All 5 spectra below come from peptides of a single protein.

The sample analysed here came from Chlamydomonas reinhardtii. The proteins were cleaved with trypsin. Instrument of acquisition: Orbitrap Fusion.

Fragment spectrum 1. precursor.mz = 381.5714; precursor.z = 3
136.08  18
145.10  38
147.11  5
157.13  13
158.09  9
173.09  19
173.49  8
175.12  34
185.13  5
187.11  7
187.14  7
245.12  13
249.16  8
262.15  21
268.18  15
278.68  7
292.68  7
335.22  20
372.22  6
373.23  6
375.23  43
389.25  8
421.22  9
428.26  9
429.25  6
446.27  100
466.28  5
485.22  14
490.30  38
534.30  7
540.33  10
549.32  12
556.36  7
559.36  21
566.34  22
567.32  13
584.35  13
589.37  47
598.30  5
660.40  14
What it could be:
- KRPTTIALSR | 0.99
Fragment matches: 157.13 int(IA-CO) | 158.09 y1-NH3 | 175.12 y1 | 185.13 int(IA) | 245.12 y2-NH3 | 262.15 y2 | 268.18 b2-NH3 | 292.68 b5^2 | 372.22 y7-H2O^2 | 375.23 y3 | 428.26 y4-H2O | 429.25 y4-NH3 | 446.27 y4 | 466.28 b4-NH3 | 556.36 a5 | 559.36 y5 | 566.34 b5-H2O | 567.32 b5-NH3 | 584.35 b5 | 660.40 y6

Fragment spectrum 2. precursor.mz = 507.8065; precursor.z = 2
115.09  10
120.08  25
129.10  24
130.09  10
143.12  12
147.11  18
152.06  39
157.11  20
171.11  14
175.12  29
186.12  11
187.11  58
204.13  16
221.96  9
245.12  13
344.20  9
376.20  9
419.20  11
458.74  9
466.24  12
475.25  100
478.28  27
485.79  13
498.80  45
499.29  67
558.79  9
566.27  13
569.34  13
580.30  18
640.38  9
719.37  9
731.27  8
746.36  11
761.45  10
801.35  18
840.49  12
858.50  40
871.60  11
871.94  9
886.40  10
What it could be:
- RPTTIALSR | 0.99
Fragment matches: 157.11 y1-H2O | 175.12 y1 | 245.12 y2-NH3 | 498.80 precursor-H2O^2 | 499.29 precursor-NH3^2 | 569.34 b5 | 640.38 b6 | 761.45 y7 | 840.49 b8 | 858.50 y8

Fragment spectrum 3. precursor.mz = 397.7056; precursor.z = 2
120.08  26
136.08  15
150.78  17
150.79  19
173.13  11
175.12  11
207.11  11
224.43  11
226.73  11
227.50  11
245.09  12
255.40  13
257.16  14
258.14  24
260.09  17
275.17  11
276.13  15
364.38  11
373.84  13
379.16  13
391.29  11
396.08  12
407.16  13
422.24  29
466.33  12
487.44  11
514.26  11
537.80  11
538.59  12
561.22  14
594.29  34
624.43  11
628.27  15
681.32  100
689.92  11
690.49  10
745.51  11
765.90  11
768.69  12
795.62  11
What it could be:
- ISGDFQK | 0.98
Fragment matches: 120.08 imm F | 173.13 a2 | 257.16 y2-H2O | 258.14 b3 | 260.09 int(SGD) | 275.17 y2 | 407.16 int(SGDF) | 422.24 y3 | 594.29 y5 | 681.32 y6

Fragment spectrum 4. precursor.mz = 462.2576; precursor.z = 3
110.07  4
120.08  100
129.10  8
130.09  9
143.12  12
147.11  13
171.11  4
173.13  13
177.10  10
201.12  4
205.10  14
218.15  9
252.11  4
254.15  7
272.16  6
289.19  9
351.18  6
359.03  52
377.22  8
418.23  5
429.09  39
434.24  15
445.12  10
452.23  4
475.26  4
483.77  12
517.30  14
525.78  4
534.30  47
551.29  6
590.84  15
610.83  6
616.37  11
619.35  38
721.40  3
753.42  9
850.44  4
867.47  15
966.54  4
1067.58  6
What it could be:
- FGITVNHVVEAAK | 0.99
Fragment matches: 110.07 imm H | 120.08 imm F | 129.10 y1-H2O | 130.09 y1-NH3 | 143.12 int(GI-CO) | 147.11 y1 | 171.11 int(GI) | 177.10 a2 | 201.12 y2-NH3 | 205.10 b2 | 218.15 y2 | 252.11 int(NH) | 272.16 y3-NH3 | 289.19 y3 | 351.18 int(VNH) | 377.22 y7^2 | 418.23 y4 | 434.24 y8^2 | 452.23 int(TVNH) | 483.77 y9^2 | 517.30 y5 | 525.78 y10-NH3^2 | 534.30 y10^2 | 590.84 y11^2 | 616.37 y6 | 619.35 y12^2 | 753.42 y7 | 867.47 y8 | 966.54 y9 | 1067.58 y10

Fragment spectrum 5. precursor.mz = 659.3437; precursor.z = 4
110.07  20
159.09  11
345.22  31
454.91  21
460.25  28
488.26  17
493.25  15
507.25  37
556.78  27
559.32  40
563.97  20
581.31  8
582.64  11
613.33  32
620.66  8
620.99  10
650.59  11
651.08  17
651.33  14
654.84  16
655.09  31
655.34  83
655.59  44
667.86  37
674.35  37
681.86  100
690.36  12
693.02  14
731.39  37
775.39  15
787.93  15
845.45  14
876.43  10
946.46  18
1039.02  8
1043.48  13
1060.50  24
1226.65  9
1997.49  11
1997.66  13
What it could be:
- RYEALGWHVIHVINGNTDVDGLR | 0.99
Fragment matches: 110.07 imm H | 159.09 imm W | 345.22 y3 | 454.91 b11^3 | 460.25 y4 | 507.25 b8^2 | 556.78 b9^2 | 559.32 y5 | 582.64 b15^3 | 613.33 b10^2 | 620.66 b16^3 | 620.99 b16^3 iso1 | 654.84 precursor-H2O^4 | 655.09 precursor-NH3^4 | 655.34 precursor-NH3^4 iso1 | 655.59 precursor-NH3^4 iso2 | 674.35 y6 | 681.86 b11^2 | 690.36 b6 | 731.39 b12^2 | 775.39 y7 | 787.93 b13^2 | 876.43 b7 | 946.46 y9 | 1043.48 y10-NH3 | 1060.50 y10

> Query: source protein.
transketolase (CHLRE_02g080200v5, A8IAN1).

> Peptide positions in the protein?
RYEALGWHVIHVINGNTDVDGLR (257-279), ISGDFQK (443-449), KRPTTIALSR (564-573), RPTTIALSR (565-573), FGITVNHVVEAAK (701-713).

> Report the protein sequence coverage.
7% of the sequence (53 out of 718 residues).